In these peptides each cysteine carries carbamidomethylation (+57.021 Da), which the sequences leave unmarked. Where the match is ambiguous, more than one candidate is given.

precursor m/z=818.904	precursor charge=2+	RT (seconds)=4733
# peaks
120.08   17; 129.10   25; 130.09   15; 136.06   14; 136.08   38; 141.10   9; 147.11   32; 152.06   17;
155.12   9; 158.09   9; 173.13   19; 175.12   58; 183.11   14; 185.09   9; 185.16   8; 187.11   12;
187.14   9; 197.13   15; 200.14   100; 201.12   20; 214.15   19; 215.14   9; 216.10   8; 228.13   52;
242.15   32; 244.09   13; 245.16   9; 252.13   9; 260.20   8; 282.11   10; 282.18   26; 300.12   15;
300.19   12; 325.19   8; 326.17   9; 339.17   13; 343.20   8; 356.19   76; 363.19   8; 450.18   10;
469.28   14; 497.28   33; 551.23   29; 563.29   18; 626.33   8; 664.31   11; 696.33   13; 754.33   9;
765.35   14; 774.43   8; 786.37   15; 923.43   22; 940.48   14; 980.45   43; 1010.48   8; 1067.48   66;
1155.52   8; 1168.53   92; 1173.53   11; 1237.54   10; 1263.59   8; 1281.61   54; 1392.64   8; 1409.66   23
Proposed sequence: NIQLTSGGTTITCDR [very strong]
Chemical formula: C65H113N21O26S; Calculated monoisotopic mass: 1635.7886 Da; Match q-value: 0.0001; Source protein: CUB_2 domain-containing protein (C18H7.11, Q4R118); Organism: Caenorhabditis elegans; Observed mass: 1635.793 Da
Labelled peaks: 200.14 a_2 | 1168.53 y_11 | 356.19 b_3 | 1067.48 y_10 | 175.12 y_1 | 1281.61 y_12 | 228.13 b_2 | 980.45 y_9 | 242.15 IQ internal | 551.23 y_4 | 1409.66 y_13 | 923.43 y_8 | 214.15 IQ-CO internal | 197.13 LT-H2O internal | 469.28 b_4 | 765.35 y_6 | 696.33 y_13-H2O++ | 339.17 b_3-NH3 | 664.31 y_5 | 450.18 y_3 | 158.09 y_1-NH3 | 187.14 LT-CO internal | 215.14 LT internal | 325.19 QLT-H2O internal | 343.20 QLT internal | 1263.59 y_12-H2O | 1392.64 y_13-NH3 | 216.10 GGT internal

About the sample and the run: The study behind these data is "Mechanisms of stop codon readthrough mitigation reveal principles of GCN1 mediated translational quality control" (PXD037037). The study covers Caenorhabditis elegans and Homo sapiens. For digestion, trypsin was used. Instrument and fragmentation method: Q Exactive HF, HCD.